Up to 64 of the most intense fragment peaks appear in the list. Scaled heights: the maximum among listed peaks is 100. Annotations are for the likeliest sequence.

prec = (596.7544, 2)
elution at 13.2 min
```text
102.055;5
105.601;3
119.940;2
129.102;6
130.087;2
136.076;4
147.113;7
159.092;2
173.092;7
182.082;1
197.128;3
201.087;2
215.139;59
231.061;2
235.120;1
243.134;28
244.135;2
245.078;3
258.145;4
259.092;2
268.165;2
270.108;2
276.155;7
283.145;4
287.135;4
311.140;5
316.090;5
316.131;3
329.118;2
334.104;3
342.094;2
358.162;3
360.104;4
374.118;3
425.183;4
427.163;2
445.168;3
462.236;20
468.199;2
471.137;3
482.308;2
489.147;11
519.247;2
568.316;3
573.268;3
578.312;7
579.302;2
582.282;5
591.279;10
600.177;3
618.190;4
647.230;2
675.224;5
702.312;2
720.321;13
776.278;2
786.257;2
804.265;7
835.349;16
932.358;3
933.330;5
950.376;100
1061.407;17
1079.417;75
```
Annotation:
immonium E 102.06
y1-H2O 129.10
y1-NH3 130.09
y1 147.11
immonium W 159.09
a2 215.14
internal-DD 231.06
b2 243.13
internal-ED 245.08
y2-H2O 258.15
internal-EE 259.09
y2 276.16
y4-H2O++ 287.14
internal-EW 316.13
internal-EDD-H2O 342.09
b3 358.16
internal-EDD 360.10
internal-DEE 374.12
y3 462.24
internal-EDDE 489.15
y4-H2O 573.27
y4 591.28
y5-H2O 702.31
y5 720.32
y6 835.35
y7-H2O 932.36
y7 950.38
y8-H2O 1061.41
y8 1079.42
Matches: {"IEDDEEWEK": "99%"}
Molecular formula: C51H73N11O22
Error: +0.9 ppm
Observed mass: 1191.494 Da

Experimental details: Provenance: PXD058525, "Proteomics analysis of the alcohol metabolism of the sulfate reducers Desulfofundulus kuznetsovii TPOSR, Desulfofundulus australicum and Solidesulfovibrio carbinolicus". Sample details: organism: Desulfofundulus kuznetsovii; strain: TPOSR; material: cells; genotype: wild type; treatment: electron donor: lactate (control); dose: 20 mM; time: mid-exponential phase; setting: 55 °C. enzyme=trypsin. The fragmentation method was HCD, and the measurements were made on Orbitrap Exploris 480.